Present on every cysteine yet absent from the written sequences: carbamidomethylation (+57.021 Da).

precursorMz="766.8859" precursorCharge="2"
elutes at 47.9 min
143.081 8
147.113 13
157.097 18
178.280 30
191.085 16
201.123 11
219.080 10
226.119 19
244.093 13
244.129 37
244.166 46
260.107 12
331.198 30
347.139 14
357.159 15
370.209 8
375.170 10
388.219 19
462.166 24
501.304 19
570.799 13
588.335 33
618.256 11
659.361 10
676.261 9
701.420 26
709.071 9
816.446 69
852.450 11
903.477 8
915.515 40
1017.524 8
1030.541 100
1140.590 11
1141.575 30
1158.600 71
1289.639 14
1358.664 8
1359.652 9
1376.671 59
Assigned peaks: y1 147.113, y2 244.166, y3 331.198, y4 388.219, y5 501.304, y6 588.335, y7 701.420, y8 816.446, y9 915.515, y10 1030.541, y11 1158.600, y12 1289.639, y13 1376.671, b1 157.097, b2 244.129, b3 375.170, b5 618.256, y4-H2O 370.209, y11-H2O 1140.590, y11-NH3 1141.575, y11-H2O²⁺ 570.799, y13-H2O 1358.664, y13-NH3 1359.652, b2-H2O 226.119, b3-H2O 357.159, int(SM-CO) 191.085, int(LS) 201.123, int(SM) 219.080, int(QD) 244.093, int(MQ) 260.107, int(SMQ) 347.139, int(SMQD) 462.166
Best match: [Carbamyl]-ISMQDVDLSLGSPK
Confidence: moderate
Neutral mass: 1531.757 Da

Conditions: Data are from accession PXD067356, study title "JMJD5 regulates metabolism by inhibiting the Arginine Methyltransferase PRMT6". The study's record names Homo sapiens and Mus musculus. Recorded for this sample: genotype: JMJD5 wild type. The proteins were cleaved with trypsin. Measured on Orbitrap Fusion Lumos (HCD).